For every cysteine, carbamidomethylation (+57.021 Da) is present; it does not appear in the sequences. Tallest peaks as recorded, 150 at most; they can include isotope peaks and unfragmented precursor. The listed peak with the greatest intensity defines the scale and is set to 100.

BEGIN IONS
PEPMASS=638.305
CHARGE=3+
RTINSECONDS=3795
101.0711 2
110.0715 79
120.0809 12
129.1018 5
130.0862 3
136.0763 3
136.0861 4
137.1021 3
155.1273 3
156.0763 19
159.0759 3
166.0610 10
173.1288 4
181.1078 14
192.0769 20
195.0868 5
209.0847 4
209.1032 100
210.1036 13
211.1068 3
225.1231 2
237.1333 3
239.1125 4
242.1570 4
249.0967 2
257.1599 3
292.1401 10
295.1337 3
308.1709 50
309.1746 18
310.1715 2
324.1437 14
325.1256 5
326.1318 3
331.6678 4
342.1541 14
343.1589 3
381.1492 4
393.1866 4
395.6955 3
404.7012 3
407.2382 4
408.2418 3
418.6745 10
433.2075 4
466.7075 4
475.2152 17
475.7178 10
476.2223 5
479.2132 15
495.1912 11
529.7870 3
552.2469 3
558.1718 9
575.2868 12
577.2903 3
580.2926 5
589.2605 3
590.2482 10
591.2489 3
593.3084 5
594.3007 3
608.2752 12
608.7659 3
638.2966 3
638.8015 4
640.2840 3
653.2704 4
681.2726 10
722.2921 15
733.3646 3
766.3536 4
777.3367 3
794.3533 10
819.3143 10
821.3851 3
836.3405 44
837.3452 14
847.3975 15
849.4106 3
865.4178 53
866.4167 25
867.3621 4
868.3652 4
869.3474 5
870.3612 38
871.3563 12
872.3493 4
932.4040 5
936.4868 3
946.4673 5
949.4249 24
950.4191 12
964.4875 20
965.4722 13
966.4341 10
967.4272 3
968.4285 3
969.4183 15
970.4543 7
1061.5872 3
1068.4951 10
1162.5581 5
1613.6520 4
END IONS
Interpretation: PGHTTVSAGGVLNDQHWH
Chance of being right: 0.99
Modifications: none
Molecular formula: C83H121N27O26
Intensity explained: 50%
Cleavages seen: 11 of 17
Protein's organism: Homo sapiens
Neutral mass: 1911.893 Da
Residues whose order the peaks leave open: P1-H3, T5-V6, S7-G9, D14-Q15
Identified fragments:
101.0711 → Imm-Q
110.0715 → Imm-H
156.0763 → y1+
159.0759 → internal SA
195.0868 → internal GH
239.1125 → internal HT
292.1401 → b3+
324.1437 → y2-H2O+
331.6678 → b7-H2O++
342.1541 → y2+
343.1589 → internal LND
381.1492 → internal DQH
393.1866 → b4+
395.6955 → b9-H2O++
404.7012 → b9++
418.6745 → y6++
433.2075 → b10++
466.7075 → y7-NH3++
475.2152 → y7++
475.7178 → y7++ isotope
476.2223 → y7++ 2nd isotope
479.2132 → y3+
495.1912 → internal NDQH
575.2868 → b6-H2O+
589.2605 → y4-H2O+
590.2482 → y4-NH3+
591.2489 → y4-NH3+ isotope
593.3084 → b6+
608.2752 → y11-H2O++
722.2921 → y5+
733.3646 → b8-H2O+
819.3143 → y6-NH3+
836.3405 → y6+
837.3452 → y6+ isotope
847.3975 → b10-H2O+
865.4178 → b10+
866.4167 → b10+ isotope
932.4040 → y7-NH3+
936.4868 → a11+
946.4673 → b11-H2O+
949.4249 → y7+
964.4875 → b11+

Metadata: The sample analysed here came from Homo sapiens. Experimental condition: material: cultured cells; method: SILAC triplex (light, medium, heavy), Q Exactive HCD DDA; mixed cell types: embryonic stem cells, embryonic stem cell-derived MSC, bone marrow-derived MSC; extract: cytosolic protein fraction; fraction: 8. Dissociation method: HCD.